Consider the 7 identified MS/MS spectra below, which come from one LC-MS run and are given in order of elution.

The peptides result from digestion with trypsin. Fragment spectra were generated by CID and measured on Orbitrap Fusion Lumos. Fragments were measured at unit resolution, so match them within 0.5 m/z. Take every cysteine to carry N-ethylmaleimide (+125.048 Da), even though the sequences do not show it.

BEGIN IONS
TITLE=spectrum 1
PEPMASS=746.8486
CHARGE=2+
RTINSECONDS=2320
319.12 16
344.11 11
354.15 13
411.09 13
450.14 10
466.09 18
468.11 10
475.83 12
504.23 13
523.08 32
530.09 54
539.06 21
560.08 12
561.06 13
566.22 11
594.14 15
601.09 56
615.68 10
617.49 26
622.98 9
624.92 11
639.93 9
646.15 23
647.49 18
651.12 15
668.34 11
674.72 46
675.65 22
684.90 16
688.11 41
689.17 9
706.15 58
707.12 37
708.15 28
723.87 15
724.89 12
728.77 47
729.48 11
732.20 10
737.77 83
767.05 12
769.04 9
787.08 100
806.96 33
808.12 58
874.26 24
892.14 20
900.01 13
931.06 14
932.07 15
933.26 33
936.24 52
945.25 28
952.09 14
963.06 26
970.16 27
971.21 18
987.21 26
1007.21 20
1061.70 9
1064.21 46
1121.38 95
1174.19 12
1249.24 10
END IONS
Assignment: ATDFASIDAAPEER (high)
Interpreted peaks:
mz,ion
787.08,y7
737.77,precursor-H2O²⁺
706.15,b7
601.09,y5
530.09,y4
688.11,b7-H2O
945.25,b10-H2O
987.21,y9
874.26,b9-H2O
892.14,b9
689.17,b7-H2O+i

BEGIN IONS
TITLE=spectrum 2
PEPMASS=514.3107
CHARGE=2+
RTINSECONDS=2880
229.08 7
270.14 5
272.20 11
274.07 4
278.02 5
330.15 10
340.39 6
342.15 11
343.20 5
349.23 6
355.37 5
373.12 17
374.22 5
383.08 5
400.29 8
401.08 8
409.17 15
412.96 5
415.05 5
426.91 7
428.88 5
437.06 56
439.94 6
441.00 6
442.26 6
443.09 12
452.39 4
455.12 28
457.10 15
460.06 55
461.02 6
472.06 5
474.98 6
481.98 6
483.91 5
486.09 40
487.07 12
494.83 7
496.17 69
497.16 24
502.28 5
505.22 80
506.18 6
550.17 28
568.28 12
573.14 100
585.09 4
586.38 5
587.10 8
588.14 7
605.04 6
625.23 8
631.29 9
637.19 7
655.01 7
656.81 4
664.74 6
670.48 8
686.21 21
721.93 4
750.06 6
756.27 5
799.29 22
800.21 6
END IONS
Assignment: EVLIISTPR (very high)
Interpreted peaks:
mz,ion
573.14,y5
505.22,precursor-H2O²⁺
437.06,b4-H2O
460.06,y4
455.12,b4
550.17,b5-H2O
799.29,y7
686.21,y6
373.12,y3
568.28,b5
443.09,y4-NH3
272.20,y2
342.15,b3
400.29,y7²⁺
229.08,b2
637.19,b6-H2O
800.21,y7+i
461.02,y4+i
756.27,b7
374.22,y3+i

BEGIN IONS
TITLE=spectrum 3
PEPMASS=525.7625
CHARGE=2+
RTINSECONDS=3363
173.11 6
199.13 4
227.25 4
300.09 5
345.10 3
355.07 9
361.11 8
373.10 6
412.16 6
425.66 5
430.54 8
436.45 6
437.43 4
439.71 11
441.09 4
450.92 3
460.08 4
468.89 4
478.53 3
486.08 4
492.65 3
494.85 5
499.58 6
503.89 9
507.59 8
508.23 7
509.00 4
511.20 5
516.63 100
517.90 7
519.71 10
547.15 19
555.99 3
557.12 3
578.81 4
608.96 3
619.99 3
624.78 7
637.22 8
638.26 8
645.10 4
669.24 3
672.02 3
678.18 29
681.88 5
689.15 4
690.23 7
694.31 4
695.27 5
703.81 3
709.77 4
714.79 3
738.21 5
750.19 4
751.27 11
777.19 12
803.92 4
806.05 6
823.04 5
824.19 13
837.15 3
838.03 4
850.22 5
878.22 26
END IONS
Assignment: TATVMWWR (very high)
Interpreted peaks:
mz,ion
516.63,precursor-H2O²⁺
678.18,y4
878.22,y6
547.15,y3
777.19,y5
439.71,y6²⁺
355.07,b4-H2O
430.54,y6-H2O²⁺
361.11,y2
690.23,b6
173.11,b2
373.10,b4
486.08,b5-H2O
345.10,a4

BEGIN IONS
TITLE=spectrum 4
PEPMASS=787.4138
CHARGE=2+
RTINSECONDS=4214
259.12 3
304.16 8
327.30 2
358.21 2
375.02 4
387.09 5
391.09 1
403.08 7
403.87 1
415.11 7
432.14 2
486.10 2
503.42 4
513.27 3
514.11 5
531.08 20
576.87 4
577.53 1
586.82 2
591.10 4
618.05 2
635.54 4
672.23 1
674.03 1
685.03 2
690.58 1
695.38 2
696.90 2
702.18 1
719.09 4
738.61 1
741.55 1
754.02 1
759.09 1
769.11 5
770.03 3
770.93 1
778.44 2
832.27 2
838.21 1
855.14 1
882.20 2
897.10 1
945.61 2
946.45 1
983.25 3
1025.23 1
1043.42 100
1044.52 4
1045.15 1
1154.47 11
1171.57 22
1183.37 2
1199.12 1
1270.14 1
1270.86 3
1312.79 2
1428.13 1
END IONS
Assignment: FGVVQPNIQSLEDK (very high)
Interpreted peaks:
mz,ion
1043.42,y9
1171.57,y10
531.08,b5
1154.47,y10-NH3
304.16,b3
403.08,b4
514.11,b5-NH3
375.02,a4
635.54,y11²⁺
591.10,y5
719.09,y6
1044.52,y9+i
983.25,b9
1183.37,b11
778.44,precursor-H2O²⁺

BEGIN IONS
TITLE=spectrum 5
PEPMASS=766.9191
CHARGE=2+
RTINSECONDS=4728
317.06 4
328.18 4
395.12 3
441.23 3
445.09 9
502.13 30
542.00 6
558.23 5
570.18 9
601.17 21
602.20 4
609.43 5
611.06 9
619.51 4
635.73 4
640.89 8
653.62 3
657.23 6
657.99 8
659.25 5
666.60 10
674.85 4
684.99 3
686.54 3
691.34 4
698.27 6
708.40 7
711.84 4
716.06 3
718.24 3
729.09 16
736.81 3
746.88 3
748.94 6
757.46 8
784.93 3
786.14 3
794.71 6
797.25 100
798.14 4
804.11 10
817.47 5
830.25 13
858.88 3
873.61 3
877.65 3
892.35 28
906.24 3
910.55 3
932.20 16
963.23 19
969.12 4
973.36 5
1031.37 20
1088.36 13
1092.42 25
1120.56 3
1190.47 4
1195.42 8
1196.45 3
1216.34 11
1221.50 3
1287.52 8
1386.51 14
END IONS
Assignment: VDILEAYQVGGAAVK (very high)
Interpreted peaks:
mz,ion
502.13,y6
892.35,y9
1092.42,y11
601.17,y7
1031.37,b9
963.23,y10
729.09,y8
932.20,b8
1386.51,b14
1088.36,b10
1216.34,b12
804.11,b7
445.09,y5
570.18,b5
1287.52,b13
317.06,y3
602.20,y7+i
786.14,b7-H2O
441.23,b4

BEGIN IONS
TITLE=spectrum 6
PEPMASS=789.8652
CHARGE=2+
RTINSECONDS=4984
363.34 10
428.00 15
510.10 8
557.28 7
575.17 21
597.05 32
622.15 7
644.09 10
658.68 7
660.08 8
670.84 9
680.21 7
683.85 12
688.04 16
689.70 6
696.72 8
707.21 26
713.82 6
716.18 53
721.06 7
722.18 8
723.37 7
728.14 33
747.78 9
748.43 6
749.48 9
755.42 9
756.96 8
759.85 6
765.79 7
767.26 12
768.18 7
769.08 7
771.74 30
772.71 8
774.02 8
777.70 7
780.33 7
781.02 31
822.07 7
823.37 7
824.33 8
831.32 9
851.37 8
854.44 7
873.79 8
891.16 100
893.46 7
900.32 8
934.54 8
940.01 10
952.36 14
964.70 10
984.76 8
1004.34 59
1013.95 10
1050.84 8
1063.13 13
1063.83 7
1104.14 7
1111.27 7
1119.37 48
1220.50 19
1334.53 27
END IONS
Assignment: FPNTDIYMSFTSR (very high)
Interpreted peaks:
mz,ion
891.16,y7
1004.34,y8
716.18,y12²⁺
1119.37,y9
728.14,y6
597.05,y5
781.02,precursor-H2O²⁺
1334.53,y11
707.21,y12-H2O²⁺
575.17,b5
1220.50,y10
688.04,b6
510.10,y4
851.37,b7
557.28,b5-H2O

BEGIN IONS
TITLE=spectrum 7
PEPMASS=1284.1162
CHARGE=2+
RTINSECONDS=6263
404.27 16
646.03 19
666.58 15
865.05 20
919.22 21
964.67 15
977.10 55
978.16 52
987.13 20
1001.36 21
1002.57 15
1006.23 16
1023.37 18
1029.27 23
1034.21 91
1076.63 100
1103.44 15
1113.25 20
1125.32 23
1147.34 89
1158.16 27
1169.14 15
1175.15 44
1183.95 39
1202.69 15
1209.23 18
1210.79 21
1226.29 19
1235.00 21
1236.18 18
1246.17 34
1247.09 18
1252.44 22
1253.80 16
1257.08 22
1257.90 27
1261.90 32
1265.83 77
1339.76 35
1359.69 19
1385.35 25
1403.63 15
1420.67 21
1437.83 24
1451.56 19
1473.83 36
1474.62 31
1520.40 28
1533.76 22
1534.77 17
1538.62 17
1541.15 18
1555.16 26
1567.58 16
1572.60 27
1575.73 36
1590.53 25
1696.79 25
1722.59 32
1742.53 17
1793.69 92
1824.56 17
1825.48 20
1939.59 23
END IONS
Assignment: FAAEGANIAFTDLVIDENGQNTEK (high)
Interpreted peaks:
mz,ion
1793.69,y16
1034.21,y9
1147.34,y10
1175.15,y22²⁺
1575.73,y14
1246.17,y11
1722.59,y15
1533.76,b15
919.22,y8
1420.67,b14
1359.69,y12
1247.09,y11+i
1534.77,b15+i
1403.63,b14-NH3